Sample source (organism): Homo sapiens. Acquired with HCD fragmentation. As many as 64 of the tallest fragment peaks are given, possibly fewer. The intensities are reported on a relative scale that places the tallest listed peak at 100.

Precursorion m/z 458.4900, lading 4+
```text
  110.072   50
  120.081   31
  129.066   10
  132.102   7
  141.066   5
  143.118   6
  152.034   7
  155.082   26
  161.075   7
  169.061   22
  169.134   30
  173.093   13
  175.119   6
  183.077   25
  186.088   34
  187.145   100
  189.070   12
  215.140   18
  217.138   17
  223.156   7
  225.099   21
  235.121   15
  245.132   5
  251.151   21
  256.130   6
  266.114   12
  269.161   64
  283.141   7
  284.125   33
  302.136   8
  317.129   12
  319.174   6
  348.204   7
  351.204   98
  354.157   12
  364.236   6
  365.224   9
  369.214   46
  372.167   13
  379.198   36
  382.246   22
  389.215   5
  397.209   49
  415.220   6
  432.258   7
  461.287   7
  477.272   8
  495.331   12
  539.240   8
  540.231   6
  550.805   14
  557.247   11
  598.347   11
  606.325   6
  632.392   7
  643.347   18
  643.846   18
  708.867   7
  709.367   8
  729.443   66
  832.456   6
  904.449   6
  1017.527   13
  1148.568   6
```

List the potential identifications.
#1 EATIMGQFSHPHILHL (prob. 99%)

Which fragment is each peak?
110.072 = immonium H, 120.081 = immonium F, 132.102 = y1, 173.093 = a2, 183.077 = b2-18, 251.151 = y2-18, 269.161 = y2, 284.125 = b3-18, 302.136 = b3, 317.129 = int. MGQ, 348.204 = int. PHI, 354.157 = int. FSH-18, 364.236 = y3-18, 365.224 = y6(2+), 372.167 = int. FSH, 382.246 = y3, 397.209 = b4-18, 415.220 = b4, 461.287 = int. PHIL, 477.272 = y8(2+), 495.331 = y4, 550.805 = y9(2+), 598.347 = int. PHILH, 606.325 = y10-17(2+), 632.392 = y5, 643.347 = y11(2+), 643.846 = y11(2+) iso1, 708.867 = y12(2+), 709.367 = y12(2+) iso1, 729.443 = y6